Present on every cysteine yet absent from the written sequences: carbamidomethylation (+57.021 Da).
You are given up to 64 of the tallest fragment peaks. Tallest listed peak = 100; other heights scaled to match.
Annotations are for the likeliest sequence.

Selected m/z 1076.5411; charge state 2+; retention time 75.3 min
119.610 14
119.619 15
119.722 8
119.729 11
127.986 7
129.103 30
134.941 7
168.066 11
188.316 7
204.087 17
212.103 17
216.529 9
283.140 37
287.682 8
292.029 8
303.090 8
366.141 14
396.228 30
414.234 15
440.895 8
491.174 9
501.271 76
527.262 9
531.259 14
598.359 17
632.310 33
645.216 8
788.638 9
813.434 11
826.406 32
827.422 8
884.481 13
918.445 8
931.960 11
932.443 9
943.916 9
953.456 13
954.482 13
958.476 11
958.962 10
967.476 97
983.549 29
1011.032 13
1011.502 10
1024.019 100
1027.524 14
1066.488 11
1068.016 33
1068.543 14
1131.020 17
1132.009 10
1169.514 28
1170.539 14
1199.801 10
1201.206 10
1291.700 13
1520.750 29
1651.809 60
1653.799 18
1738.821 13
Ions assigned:
- y5, 501.271
- y6 +M, 632.310
- y11, 1169.514
- y17, 1738.821
- b4, 414.234
- b6 +AL, 598.359
- b8 +TN, 813.434
- b9 +A, 884.481
- b10 +V, 983.549
- b15, 1520.750
- b16 +M, 1651.809
- b16++, 826.406
- b18++ +PN, 931.960
- b19++ +A, 967.476
- b20++ +L, 1024.019
- y18-H2O++, 918.445
- b4-H2O, 396.228
- b19-H2O++, 958.476
- b19-NH3++, 958.962
- parent-NH3++, 1068.016
- int(PN), 212.103
- int(PNA), 283.140
Ranked matches:
1) KVADALTNAVAHVDDMPNALS	firm
Mods: none | Precursor mass error: +2.2 ppm | Bonds covered: 10 of 20 | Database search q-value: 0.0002 | Residues whose order the peaks leave open: K1-D4, A5-L6, T7-N8, A11-D15, P17-N18

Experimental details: Derived from Homo sapiens. Sample details: material: tracheal aspirate; clinical group: intubated premature infant with lung injury. Digested with trypsin. Acquired on Q Exactive with HCD.